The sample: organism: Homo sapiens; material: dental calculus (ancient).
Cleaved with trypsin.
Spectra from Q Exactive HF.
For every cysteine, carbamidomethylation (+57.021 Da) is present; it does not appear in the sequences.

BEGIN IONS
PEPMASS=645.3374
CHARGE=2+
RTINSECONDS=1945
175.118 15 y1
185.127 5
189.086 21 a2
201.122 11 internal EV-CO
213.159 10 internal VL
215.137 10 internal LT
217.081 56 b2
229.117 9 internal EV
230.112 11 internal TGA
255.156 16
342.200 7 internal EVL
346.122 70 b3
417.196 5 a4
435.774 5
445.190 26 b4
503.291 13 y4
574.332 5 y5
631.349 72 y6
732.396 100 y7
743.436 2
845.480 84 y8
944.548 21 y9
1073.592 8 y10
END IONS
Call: SEEVLTGASQLR
Confidence in the match: 0.99
Modified residues: none; Theoretical neutral mass: 1288.6623 Da; Intensity explained: 95%; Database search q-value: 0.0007; Precursor neutral mass: 1288.660 Da